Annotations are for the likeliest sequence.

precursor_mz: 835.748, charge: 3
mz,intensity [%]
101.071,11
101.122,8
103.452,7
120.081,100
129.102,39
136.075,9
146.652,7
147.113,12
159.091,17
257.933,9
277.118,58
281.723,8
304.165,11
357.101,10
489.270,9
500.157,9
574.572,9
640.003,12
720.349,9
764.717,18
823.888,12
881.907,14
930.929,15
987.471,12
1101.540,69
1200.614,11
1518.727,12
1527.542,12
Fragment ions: imm(Q) = 101.071, imm(F) = 120.081, a2 = 129.102, y1 = 147.113, internal FE = 277.118, b3 = 304.165, internal FEVI = 489.270, y14++ = 823.888, y16++ = 930.929, y17++ = 987.471, y9 = 1101.540, y10 = 1200.614, y13 = 1518.727
Best match: GVFEVIVDQSAC(+57.02)VPQESVEERK
Conf.: 0.90
Mods: carbamidomethylation on C12; Elemental formula: C107H173N29O38S; Theoretical neutral mass: 2504.2217 Da; Matched intensity: 70%; Cleavages seen: 8 of 21; From protein: Ribosomal RNA processing protein 1 homolog B (Rrp1b, Q91YK2); Location: 215-236; Species: Mus musculus; Neutral mass: 2504.222 Da

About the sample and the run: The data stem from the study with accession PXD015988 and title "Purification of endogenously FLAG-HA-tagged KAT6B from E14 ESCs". The biological source of the sample is Mus musculus. Experimental condition: strain: E14 embryonic stem cells; material: nuclear extract; genotype: endogenous N-terminal FLAG-HA-tagged Kat6b; treatment: FLAG affinity purification, bait KAT6B; extract: anti-FLAG pull-down eluate, in-gel trypsin digest. Protease used: trypsin. Fragmentation was carried out by HCD, with Orbitrap Fusion Lumos as the instrument.